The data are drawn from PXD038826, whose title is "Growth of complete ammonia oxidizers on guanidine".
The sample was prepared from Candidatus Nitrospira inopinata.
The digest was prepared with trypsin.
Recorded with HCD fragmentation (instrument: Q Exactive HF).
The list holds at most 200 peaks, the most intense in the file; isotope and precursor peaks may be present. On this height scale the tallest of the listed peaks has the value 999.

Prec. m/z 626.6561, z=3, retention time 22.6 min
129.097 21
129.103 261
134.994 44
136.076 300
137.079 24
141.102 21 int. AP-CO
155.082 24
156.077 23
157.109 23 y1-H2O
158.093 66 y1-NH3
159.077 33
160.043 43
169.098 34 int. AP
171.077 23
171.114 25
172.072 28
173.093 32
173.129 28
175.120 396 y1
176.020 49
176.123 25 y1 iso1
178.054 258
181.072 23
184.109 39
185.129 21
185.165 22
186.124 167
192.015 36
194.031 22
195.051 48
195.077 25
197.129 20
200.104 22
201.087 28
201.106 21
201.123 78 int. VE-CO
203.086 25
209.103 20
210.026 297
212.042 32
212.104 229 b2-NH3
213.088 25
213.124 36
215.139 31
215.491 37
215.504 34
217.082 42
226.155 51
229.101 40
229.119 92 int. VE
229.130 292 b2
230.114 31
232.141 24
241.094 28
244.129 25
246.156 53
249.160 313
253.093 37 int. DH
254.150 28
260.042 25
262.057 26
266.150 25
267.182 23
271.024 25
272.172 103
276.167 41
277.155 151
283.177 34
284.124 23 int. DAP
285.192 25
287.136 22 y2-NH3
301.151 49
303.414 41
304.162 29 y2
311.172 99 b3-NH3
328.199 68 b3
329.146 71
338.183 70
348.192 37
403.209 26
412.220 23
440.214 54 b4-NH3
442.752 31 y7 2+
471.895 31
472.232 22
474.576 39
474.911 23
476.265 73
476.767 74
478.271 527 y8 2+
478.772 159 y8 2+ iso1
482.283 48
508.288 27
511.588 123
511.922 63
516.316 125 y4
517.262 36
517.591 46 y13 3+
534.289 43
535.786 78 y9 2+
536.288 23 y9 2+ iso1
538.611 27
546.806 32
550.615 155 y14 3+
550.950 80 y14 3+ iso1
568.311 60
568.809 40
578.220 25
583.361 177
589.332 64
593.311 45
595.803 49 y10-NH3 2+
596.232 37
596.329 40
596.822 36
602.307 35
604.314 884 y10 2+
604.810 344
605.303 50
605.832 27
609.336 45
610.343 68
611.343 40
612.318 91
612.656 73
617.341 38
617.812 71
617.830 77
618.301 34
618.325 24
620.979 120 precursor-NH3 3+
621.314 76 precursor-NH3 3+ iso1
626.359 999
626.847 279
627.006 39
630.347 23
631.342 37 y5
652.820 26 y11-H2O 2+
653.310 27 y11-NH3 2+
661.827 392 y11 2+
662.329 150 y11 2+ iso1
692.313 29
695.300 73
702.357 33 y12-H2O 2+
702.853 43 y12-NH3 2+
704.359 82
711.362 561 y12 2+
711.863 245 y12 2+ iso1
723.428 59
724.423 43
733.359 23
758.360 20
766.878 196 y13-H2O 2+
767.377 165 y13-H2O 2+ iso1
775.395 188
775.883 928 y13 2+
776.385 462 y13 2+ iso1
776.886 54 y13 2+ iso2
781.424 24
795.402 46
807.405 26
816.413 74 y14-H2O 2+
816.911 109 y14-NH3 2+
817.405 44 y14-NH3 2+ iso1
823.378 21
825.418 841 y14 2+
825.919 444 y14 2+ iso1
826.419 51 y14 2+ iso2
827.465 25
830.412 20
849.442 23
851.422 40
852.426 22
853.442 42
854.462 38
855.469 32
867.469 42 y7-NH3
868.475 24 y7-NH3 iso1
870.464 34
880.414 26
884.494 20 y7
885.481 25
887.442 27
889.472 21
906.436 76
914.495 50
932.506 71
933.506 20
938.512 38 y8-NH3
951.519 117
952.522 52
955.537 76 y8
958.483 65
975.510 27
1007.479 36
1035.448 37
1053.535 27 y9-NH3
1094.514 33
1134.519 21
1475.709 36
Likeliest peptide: GK(+43.01)VEVDHDAPRDLVER
Reliability: more likely than not, 80%
Other contenders: (+43.01)-GKVEVDHDAPRDLVER (less likely, 10%)
Too few site-determining ions to place the modification firmly.
Organism: Candidatus Nitrospira